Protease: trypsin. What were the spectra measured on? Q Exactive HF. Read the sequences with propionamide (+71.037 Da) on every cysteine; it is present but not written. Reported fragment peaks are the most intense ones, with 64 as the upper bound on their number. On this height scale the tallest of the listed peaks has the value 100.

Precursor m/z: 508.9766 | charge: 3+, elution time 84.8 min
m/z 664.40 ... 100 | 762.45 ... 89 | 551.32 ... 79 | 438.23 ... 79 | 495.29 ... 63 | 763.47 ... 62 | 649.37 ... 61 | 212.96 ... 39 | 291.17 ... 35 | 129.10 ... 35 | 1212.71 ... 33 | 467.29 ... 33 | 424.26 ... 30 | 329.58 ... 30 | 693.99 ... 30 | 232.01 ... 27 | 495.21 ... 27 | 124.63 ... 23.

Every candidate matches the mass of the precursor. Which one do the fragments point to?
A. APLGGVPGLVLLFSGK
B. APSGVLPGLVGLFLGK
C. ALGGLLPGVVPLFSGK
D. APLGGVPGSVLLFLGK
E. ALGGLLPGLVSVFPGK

A, i.e. APLGGVPGLVLLFSGK.

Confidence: confident
Fragment matches: 129.10: y1-H2O, 291.17: y3, 424.26: int(PLGGV), 438.23: y4, 467.29: y9++, 495.29: b6, 551.32: y5, 649.37: b8, 664.40: y6, 762.45: b9, 763.47: y7